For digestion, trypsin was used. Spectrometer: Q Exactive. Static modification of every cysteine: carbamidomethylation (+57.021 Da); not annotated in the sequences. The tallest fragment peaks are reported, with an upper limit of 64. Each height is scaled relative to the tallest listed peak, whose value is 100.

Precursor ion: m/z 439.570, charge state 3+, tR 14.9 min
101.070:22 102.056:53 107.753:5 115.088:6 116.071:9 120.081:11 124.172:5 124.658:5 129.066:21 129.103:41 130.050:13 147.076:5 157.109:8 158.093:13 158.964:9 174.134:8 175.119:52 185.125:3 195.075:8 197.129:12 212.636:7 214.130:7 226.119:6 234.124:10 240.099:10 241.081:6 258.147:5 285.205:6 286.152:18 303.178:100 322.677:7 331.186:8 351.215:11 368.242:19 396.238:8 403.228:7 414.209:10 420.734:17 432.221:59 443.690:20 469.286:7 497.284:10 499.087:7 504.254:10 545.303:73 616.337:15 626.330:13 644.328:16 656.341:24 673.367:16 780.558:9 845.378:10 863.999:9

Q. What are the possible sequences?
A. RKTEEQLEQR [99%]

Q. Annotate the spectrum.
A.
y(1): 175.12
y(2): 303.18
y(3): 432.22
y(4): 545.30
y(5): 673.37
b(2): 285.21
b(4)(2+): 258.15
b(5): 644.33
b(5)(2+): 322.68
y(1)-18: 157.11
y(1)-17: 158.09
y(2)-17: 286.15
y(3)-18: 414.21
y(5)-17: 656.34
b(3)-18: 368.24
b(4)-18: 497.28
b(5)-18: 626.33
imm Q: 101.07
imm E: 102.06

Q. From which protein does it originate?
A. RND family transporter (FUT82_07075, A0A0B7GWM8, Treponema phagedenis), residues 410 to 419.

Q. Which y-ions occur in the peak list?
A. y1, y2, y3, y4 and y5.